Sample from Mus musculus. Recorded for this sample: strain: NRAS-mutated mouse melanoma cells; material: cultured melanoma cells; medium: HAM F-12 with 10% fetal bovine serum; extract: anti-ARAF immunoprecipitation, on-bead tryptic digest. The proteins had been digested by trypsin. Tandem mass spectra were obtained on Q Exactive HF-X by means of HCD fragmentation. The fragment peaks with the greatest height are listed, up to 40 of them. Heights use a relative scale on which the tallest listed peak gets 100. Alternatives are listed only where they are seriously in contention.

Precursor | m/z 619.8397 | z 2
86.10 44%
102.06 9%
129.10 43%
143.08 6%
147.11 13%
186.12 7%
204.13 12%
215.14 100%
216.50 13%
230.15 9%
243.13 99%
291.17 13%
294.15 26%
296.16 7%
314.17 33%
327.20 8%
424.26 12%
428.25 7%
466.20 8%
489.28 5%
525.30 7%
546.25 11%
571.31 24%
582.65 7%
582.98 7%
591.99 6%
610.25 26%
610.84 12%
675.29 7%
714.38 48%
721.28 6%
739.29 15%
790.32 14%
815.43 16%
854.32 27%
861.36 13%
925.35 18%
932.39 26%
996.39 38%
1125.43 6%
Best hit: PPTKTPPASASGK [firm]
PTMs: none | Theoretical neutral mass: 1237.6667 Da | From protein: Treacle protein (Tcof1, O08784) | Protein's organism: Mus musculus | Peptide ends: one end was not made by the enzyme | Residues whose order the peaks leave open: P2-T3, P6-A10
Peak assignments: 147.11 -> y1 +K; 204.13 -> y2 +G; 291.17 -> y3 +S; 714.38 -> y8; 815.43 -> y9 +T; 571.31 -> y12++ +PTK; 296.16 -> b3 +PPT; 424.26 -> b4 +K; 525.30 -> b5 +T; 129.10 -> y1-H2O; 186.12 -> y2-H2O; 610.84 -> precursor-H2O++; 327.20 -> internal-PTK; 428.25 -> internal-PTKT